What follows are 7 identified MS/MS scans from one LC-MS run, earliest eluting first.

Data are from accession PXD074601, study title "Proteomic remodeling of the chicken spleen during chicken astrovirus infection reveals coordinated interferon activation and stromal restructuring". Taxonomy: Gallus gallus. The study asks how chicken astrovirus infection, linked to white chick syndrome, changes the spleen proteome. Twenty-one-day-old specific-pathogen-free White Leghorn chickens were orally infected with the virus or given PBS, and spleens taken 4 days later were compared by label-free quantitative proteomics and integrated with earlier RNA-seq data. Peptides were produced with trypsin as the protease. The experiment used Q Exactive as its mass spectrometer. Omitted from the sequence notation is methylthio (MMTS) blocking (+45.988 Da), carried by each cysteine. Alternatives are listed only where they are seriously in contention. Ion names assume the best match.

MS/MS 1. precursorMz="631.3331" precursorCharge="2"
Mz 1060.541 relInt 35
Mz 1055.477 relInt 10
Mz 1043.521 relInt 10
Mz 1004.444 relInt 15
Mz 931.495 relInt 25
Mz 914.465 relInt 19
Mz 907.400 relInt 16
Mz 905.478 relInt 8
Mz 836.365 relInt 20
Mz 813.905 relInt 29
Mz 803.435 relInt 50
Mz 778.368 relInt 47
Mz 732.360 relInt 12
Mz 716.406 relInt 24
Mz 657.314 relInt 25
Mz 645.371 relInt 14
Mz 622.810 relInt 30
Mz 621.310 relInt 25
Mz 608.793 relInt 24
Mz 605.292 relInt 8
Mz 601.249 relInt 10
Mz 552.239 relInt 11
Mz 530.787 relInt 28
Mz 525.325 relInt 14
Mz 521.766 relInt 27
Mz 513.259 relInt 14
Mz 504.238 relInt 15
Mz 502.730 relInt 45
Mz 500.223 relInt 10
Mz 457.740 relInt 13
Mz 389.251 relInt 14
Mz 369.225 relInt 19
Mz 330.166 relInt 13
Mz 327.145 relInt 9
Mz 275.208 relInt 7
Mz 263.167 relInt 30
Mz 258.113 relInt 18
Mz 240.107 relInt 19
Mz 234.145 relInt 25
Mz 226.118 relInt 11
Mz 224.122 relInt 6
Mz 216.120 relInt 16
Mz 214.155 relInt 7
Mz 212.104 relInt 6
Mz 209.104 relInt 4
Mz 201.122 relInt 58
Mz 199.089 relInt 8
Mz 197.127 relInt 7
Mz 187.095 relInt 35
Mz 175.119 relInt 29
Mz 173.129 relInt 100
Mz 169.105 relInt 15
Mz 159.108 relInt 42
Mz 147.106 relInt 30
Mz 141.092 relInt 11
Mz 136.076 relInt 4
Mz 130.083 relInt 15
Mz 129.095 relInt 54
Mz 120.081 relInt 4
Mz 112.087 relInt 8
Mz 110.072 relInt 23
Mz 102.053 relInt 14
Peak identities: 173.129 a(2), 201.122 b(2), 275.208 y(2), 330.166 b(3), 389.251 y(3), 457.740 y(9)-NH3++, 521.766 y(10)-H2O++, 645.371 y(6), 716.406 y(7), 803.435 y(8), 914.465 y(9)-NH3, 931.495 y(9), 1043.521 y(10)-NH3, 1060.541 y(10)
ID: SLEQSANAANKK as its M+1 isotope (0.99)
Modified residues: none | Cleavages seen: 7 of 11 | Species: Gallus gallus

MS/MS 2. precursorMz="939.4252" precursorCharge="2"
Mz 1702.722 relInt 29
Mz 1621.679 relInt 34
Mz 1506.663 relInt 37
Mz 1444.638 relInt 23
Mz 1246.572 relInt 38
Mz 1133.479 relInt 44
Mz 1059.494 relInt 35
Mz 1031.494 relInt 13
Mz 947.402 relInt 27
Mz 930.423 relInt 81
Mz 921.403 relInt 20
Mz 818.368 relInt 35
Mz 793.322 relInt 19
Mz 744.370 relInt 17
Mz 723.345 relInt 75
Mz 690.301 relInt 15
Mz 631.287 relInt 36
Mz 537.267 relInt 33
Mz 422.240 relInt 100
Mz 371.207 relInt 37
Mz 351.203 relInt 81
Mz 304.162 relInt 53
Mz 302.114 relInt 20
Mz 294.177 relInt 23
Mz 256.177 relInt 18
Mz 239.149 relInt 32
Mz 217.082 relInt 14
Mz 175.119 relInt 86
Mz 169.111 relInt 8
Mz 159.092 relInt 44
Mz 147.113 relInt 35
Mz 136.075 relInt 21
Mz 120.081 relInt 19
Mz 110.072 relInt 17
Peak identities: 159.092 imm. W, 175.119 y(1), 239.149 b(2)-NH3, 256.177 b(2), 304.162 y(2), 371.207 b(3), 631.287 b(5), 690.301 y(5), 744.370 b(6), 818.368 y(6), 930.423 precursor-NH3++, 947.402 y(7), 1031.494 a(8), 1059.494 b(8), 1133.479 y(8), 1246.572 y(9), 1444.638 b(11), 1506.663 y(11), 1621.679 y(12), 1702.722 b(13)
ID: VRDMELWEQQEEER as its M+1 isotope (0.99)
Modified residues: none | Cleavages seen: 10 of 13 | Species: Gallus gallus

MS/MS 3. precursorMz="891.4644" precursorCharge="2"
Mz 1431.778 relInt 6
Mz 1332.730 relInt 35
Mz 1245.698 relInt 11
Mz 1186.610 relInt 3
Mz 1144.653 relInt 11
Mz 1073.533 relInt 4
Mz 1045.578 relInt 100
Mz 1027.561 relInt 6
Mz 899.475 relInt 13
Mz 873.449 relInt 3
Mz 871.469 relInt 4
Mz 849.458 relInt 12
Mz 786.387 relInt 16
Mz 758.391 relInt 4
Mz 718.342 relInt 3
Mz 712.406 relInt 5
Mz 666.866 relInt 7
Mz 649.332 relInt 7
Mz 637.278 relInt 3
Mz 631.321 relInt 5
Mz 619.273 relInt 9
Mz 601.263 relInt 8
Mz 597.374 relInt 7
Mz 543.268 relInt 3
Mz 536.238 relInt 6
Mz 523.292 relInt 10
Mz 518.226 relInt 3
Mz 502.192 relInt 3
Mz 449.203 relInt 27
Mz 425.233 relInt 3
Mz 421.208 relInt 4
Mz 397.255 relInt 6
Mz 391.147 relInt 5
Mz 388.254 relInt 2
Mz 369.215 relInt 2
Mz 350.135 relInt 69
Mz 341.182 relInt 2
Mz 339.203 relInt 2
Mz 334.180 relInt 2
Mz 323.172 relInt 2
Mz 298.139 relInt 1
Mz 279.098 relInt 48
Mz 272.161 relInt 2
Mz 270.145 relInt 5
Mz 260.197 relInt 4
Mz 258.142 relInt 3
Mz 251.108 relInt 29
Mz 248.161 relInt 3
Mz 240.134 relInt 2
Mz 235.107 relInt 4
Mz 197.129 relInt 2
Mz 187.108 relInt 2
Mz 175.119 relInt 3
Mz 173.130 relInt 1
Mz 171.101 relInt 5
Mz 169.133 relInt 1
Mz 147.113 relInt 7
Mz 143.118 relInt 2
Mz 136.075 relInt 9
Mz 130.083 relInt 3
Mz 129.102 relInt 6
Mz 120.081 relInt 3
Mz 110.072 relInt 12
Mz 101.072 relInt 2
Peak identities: 110.072 imm. H, 129.102 y(1)-H2O, 136.075 imm. Y, 147.113 y(1), 169.133 int VP-CO, 187.108 int VS, 197.129 int VP, 235.107 int YA, 260.197 y(2), 279.098 b(2), 350.135 b(3), 397.255 y(3), 421.208 a(4), 449.203 b(4), 518.226 b(5)-H2O, 523.292 y(9)++, 536.238 b(5), 597.374 y(5), 619.273 b(6)-H2O, 637.278 b(6), 649.332 int PVHDSL, 666.866 y(12)++, 712.406 y(6), 718.342 b(7)-H2O, 849.458 y(7), 1027.561 y(9)-H2O, 1045.578 y(9), 1144.653 y(10), 1245.698 y(11), 1332.730 y(12), 1431.778 y(13)
ID: DYAVSTVPVHDSLHLK as its M+1 isotope (0.99)
Modified residues: none | Cleavages seen: 12 of 15

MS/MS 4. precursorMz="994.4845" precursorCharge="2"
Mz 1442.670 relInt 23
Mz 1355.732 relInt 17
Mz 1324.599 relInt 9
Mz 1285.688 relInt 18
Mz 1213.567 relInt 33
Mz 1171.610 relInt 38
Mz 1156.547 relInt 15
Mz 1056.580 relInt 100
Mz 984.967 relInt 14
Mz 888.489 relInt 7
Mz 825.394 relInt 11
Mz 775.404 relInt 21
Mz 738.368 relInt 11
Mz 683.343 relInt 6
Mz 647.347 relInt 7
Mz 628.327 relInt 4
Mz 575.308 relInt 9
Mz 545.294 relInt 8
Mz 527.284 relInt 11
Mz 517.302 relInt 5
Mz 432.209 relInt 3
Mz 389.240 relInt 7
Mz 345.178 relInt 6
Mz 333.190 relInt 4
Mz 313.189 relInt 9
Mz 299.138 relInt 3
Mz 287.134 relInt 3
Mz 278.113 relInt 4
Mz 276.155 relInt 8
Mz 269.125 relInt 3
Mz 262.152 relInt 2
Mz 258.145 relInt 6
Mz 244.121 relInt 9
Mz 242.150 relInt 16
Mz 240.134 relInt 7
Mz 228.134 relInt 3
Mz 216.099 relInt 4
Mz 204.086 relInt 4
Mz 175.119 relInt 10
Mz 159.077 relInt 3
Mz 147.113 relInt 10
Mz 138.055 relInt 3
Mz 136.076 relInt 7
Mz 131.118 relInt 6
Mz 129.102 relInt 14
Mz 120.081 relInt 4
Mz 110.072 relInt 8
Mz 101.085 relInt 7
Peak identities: 120.081 imm. F, 129.102 y(1)-H2O, 136.076 imm. Y, 147.113 y(1), 258.145 y(2)-H2O, 269.125 int TQG-H2O, 276.155 y(2), 287.134 int TQG, 345.178 b(3), 389.240 y(3), 432.209 b(4), 517.302 a(5), 527.284 b(5)-H2O, 545.294 b(5), 575.308 y(5), 628.327 b(6)-H2O, 738.368 y(6), 825.394 y(7), 984.967 precursor-H2O++, 1156.547 y(10), 1213.567 y(11), 1324.599 y(12)-NH3, 1442.670 y(13)
ID: KDTSITQGPSFSYGELEK as its M+1 isotope (0.99)
Modified residues: none | Cleavages seen: 11 of 17 | Species: Gallus gallus

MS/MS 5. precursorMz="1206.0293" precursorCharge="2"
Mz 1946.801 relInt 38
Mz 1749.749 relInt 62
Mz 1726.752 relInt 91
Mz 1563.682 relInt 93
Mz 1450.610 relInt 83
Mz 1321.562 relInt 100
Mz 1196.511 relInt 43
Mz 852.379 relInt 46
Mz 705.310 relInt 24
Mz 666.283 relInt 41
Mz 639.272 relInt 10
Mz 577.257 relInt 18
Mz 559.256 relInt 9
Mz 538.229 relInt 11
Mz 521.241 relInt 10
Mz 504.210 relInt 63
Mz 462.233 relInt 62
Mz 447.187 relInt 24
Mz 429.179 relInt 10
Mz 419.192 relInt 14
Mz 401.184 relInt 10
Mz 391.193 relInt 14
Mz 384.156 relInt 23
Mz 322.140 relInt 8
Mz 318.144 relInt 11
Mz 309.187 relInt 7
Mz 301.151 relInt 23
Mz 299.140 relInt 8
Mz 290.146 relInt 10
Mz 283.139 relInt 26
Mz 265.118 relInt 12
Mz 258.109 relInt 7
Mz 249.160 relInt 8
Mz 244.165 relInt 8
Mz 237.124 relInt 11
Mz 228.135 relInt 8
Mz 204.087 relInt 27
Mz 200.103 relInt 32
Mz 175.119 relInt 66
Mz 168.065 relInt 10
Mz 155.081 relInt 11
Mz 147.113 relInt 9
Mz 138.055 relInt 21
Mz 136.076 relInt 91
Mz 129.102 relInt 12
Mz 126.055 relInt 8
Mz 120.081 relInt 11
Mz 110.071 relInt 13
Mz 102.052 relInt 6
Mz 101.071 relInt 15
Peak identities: 101.071 a(1), 120.081 imm. F, 136.076 imm. Y, 175.119 y(1), 200.103 b(2), 237.124 int TY-CO, 265.118 int TY, 283.139 b(3)-H2O, 290.146 y(2), 301.151 b(3), 322.140 int TYG, 384.156 int YGY, 391.193 y(3), 447.187 b(4)-NH3, 462.233 y(4), 504.210 b(5)-NH3, 521.241 b(5), 577.257 y(5), 666.283 b(6)-H2O, 705.310 y(6), 852.379 y(7), 1196.511 precursor-H2O++, 1321.562 y(11), 1450.610 y(12), 1563.682 y(13), 1726.752 y(14)
ID: QATYGYYLENPEEFQDATDR as its M+1 isotope (0.99)
Modified residues: none | Cleavages seen: 14 of 19 | Species: Gallus gallus

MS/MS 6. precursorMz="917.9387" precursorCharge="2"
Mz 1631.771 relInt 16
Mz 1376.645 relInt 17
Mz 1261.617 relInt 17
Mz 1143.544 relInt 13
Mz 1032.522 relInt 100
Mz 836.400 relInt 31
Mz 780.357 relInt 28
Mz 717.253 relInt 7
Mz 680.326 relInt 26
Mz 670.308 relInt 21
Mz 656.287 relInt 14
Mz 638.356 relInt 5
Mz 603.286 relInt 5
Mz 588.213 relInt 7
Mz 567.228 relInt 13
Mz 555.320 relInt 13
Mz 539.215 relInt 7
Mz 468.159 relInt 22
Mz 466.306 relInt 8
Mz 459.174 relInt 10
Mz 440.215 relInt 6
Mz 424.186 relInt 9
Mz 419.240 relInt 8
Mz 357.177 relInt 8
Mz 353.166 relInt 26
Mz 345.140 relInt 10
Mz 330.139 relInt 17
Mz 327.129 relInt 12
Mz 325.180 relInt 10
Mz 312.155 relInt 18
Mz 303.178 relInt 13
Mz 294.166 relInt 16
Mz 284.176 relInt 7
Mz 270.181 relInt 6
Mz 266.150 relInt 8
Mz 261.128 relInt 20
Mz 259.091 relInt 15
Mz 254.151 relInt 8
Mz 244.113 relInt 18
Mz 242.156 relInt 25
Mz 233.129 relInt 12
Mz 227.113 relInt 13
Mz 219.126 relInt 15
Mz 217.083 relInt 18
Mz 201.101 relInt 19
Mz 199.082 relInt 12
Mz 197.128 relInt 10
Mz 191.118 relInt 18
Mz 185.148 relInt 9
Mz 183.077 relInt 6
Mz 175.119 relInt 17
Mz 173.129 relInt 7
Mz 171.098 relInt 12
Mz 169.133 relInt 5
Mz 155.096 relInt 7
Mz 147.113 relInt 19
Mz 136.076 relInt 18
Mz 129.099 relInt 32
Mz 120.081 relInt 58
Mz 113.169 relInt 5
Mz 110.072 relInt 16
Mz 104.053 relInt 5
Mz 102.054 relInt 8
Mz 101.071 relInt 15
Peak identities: 101.071 imm. Q, 102.054 a(1), 147.113 y(1), 217.083 b(2), 254.151 int PVG, 270.181 int GVL, 312.155 b(3)-H2O, 327.129 int QDT-H2O, 345.140 int QDT, 357.177 int LQD, 440.215 b(4)-H2O, 466.306 int PVGVL, 468.159 y(4), 567.228 y(5), 656.287 b(6)-H2O, 680.326 y(13)-NH3++, 836.400 y(8), 1032.522 y(10), 1143.544 y(11)-NH3, 1261.617 y(12), 1376.645 y(13)
ID: ESLQDTQPVGVLVDGCK as its M+1 isotope (0.99)
Modified residues: only the fixed ones | Cleavages seen: 8 of 16 | Species: Gallus gallus

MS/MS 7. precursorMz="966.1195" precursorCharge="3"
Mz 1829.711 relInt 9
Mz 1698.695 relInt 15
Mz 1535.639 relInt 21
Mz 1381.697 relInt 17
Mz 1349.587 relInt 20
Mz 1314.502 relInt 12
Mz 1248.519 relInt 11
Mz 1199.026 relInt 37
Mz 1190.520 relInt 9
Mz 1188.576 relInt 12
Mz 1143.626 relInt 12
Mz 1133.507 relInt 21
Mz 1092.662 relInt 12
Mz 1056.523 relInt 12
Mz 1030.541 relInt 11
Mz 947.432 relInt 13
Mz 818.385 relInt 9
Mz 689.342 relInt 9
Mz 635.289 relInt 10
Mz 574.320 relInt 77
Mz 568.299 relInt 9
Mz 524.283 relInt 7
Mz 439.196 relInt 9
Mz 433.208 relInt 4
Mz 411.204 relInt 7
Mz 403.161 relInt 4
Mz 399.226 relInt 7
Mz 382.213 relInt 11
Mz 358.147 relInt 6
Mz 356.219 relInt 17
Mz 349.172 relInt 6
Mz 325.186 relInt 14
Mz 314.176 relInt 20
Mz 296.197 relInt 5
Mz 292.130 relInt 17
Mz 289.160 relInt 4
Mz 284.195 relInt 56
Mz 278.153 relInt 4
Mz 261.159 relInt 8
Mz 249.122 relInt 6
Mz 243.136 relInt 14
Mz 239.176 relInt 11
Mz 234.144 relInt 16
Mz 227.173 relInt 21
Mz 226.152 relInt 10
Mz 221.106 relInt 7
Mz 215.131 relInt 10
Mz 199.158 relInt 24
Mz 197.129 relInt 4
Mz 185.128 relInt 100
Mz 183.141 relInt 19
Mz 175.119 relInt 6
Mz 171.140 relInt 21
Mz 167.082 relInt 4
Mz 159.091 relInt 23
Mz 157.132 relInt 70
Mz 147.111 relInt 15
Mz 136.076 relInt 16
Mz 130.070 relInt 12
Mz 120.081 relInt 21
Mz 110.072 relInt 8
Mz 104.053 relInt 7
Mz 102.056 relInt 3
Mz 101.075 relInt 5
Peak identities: 102.056 imm. E, 104.053 imm. M, 136.076 imm. Y, 147.111 y(1), 157.132 a(2), 159.091 imm. W, 185.128 b(2), 226.152 int PK, 234.144 y(2), 284.195 b(3), 325.186 int PLN, 349.172 y(3), 358.147 int NGW, 403.161 int WTD, 574.320 y(5), 689.342 y(6), 818.385 y(7), 947.432 y(8), 1133.507 y(9), 1190.520 y(19)-NH3++, 1199.026 y(19)++, 1248.519 y(10), 1349.587 y(11), 1535.639 y(12), 1698.695 y(13)
ID: AIVVDPLNGWMYWTDWEEDPKDSK as its M+2 isotope (0.99)
Modified residues: none | Cleavages seen: 15 of 23 | Species: Gallus gallus